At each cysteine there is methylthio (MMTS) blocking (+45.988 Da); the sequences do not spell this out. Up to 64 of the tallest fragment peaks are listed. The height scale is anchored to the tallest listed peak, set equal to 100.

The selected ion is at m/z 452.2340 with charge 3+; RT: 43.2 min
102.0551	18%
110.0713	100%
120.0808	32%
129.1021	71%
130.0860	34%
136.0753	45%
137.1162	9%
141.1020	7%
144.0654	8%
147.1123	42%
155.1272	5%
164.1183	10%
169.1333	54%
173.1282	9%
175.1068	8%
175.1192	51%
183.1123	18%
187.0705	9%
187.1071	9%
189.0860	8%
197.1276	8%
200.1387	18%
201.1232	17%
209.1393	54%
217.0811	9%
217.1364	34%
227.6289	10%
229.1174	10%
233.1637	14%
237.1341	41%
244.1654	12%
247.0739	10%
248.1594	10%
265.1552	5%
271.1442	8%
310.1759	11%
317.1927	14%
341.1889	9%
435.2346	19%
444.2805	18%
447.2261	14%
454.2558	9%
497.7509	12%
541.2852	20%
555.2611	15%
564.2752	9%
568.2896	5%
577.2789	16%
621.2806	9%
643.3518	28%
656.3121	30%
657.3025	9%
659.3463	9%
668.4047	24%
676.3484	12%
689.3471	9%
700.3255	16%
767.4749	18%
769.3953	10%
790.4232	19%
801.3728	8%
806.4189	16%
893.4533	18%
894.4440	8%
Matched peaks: y1 +R 175.1192 | y3 +AA 317.1927 | y4 +H 454.2558 | y4²⁺ 227.6289 | y5 +S 541.2852 | y5²⁺ 271.1442 | y6 +D 656.3121 | y7 +I 769.3953 | b2 +HV 237.1341 | b5-H2O 568.2896 | b6-H2O²⁺ 341.1889 | a2 209.1393 | imm(H) 110.0713 | imm(Y) 136.0753
First choice: HVVSYIDSHAAR
Estimated confidence: very strong, 99%
Chemical formula: C59H91N19O18
Precursor error: +0.9 ppm
Cleavages seen: 7 of 11
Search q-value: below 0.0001
Observed mass: 1353.680 Da
Stretches of unproven order: H1-V2, V3-Y5

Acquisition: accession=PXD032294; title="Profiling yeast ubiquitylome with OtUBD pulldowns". The sample material stems from Saccharomyces cerevisiae. Conditions of this sample: material: whole cell lysate, affinity pulldown eluate; medium: YPD; time: mid-exponential phase. The sample was digested using trypsin. What were the spectra measured on? Q Exactive.